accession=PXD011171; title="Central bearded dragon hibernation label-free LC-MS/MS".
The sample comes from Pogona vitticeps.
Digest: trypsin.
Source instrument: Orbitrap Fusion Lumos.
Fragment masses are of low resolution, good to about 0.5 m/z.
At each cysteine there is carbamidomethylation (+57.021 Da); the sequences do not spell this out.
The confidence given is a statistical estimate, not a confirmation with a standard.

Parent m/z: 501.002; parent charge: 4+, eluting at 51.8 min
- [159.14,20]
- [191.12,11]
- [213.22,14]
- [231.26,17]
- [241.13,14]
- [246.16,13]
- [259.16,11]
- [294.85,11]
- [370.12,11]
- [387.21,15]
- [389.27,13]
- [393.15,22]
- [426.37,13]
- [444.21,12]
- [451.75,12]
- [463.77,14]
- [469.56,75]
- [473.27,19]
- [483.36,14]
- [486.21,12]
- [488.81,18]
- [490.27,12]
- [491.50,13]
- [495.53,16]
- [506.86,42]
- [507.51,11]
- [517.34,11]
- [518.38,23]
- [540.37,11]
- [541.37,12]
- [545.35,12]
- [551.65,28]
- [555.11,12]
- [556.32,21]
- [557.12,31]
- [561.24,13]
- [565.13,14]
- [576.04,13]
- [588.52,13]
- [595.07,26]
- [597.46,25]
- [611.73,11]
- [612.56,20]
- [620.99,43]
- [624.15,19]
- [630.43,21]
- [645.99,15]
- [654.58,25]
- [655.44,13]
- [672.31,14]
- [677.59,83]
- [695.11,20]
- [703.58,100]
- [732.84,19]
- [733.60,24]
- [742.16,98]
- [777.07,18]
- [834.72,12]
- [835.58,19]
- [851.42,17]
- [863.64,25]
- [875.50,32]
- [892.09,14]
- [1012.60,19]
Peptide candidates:
#1 MSGGWELEVHGTEAKLTR | 0.99
Molecular formula: C86H137N25O28S
Calculated mass: 1999.9786 Da
Matched intensity: 35%
Cleavages seen: 11 of 17
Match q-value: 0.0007
Species: Pogona vitticeps
Precursor neutral mass: 1999.979 Da
Order taken from the database: M1-S2, G11-E13, L16-R18
Identified fragments: y3 = 389.27 | y4 = 517.34 | y5 = 588.52 | y5^2 = 294.85 | y8 = 875.50 | y9 = 1012.60 | y9^2 = 506.86 | y10^2 = 556.32 | y11^2 = 620.99 | y12^2 = 677.59 | y13^2 = 742.16 | y14^3 = 557.12 | y16^2 = 892.09 | a2 = 191.12 | y15^2 or b16^2 = 863.64 | immonium W = 159.14